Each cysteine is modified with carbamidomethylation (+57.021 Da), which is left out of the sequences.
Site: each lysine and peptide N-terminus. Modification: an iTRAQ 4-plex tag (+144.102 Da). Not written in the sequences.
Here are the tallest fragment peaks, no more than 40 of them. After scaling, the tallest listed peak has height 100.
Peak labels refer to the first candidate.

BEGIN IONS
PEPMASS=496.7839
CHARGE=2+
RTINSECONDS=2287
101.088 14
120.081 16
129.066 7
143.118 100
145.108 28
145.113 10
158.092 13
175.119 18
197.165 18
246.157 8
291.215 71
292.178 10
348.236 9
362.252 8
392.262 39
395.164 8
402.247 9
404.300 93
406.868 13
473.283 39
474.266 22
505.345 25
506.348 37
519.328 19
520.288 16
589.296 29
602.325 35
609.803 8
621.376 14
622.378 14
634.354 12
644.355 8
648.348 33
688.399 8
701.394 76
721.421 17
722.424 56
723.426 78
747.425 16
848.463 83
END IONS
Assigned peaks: [(175.119, "y1 +R"), (246.157, "y2 +A"), (473.283, "y4 +QV"), (602.325, "y5 +E"), (701.394, "y6 +V"), (292.178, "b1 +F"), (520.288, "b3 +VE"), (648.348, "b4 +Q"), (158.092, "y1-NH3"), (120.081, "immonium F"), (145.108, "intact tag")]
Sequence: FVEQVAR (0.99)
Formula: C42[13C]3H73N12[15N]O12
Mass error: -4.0 ppm
Share of listed intensity explained: 26%
Bond coverage: 6 of 6
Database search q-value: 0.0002
Protein match: Collagen alpha-2(VI) chain (COL6A2, P12110)
Position in protein: 855-861
Taxon: Homo sapiens

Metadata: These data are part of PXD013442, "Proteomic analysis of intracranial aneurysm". Biological source: Homo sapiens. Sample details: material: brain vessel tissue; groups in itraq mix: control and three intracranial aneurysm subgroups (pooled). Proteolysis: trypsin. Measured on LTQ Orbitrap (HCD).